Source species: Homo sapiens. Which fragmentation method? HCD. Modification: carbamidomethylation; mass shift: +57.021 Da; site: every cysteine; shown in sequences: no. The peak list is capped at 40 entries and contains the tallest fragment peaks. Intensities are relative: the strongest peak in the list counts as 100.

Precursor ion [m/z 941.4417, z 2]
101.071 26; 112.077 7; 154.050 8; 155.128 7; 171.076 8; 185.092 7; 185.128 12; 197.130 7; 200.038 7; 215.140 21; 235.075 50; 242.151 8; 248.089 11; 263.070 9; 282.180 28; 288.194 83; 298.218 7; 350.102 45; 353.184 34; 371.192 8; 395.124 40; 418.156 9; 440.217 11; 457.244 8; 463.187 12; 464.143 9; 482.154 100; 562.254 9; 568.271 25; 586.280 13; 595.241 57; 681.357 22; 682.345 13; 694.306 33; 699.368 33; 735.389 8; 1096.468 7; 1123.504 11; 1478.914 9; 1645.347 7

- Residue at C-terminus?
  Asparagine [N].

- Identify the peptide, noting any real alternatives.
  ELQSQISDTSVVLSM(ox)DN, near certain, 99%

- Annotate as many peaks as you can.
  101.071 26 [Imm-Q]; 112.077 7 [?]; 154.050 8 [?]; 155.128 7 [?]; 171.076 8 [?]; 185.092 7 [?]; 185.128 12 [?]; 197.130 7 [?]; 200.038 7 [?]; 215.140 21 [a2]; 235.075 50 [internal SM(ox)]; 242.151 8 [internal LQ]; 248.089 11 [y2]; 263.070 9 [internal M(ox)D]; 282.180 28 [?]; 288.194 83 [?]; 298.218 7 [?]; 350.102 45 [internal SM(ox)D]; 353.184 34 [b3-H2O]; 371.192 8 [b3]; 395.124 40 [y3]; 418.156 9 [y4-CH4SO]; 440.217 11 [b4-H2O]; 457.244 8 [?]; 463.187 12 [internal LSM(ox)D]; 464.143 9 [y4-H2O]; 482.154 100 [y4]; 562.254 9 [?]; 568.271 25 [b5-H2O]; 586.280 13 [b5]; 595.241 57 [y5]; 681.357 22 [b6-H2O]; 682.345 13 [b6-NH3]; 694.306 33 [y6]; 699.368 33 [b6]; 735.389 8 [?]; 1096.468 7 [y10]; 1123.504 11 [?]; 1478.914 9 [?]; 1645.347 7 [?]

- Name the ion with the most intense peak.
  The peak at m/z 482.154 is the ion y4, which here means the last 4 residues (SMDN), charge 1+.

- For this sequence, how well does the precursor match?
  Since the calculated m/z is 941.4409, the error works out to +0.8 ppm.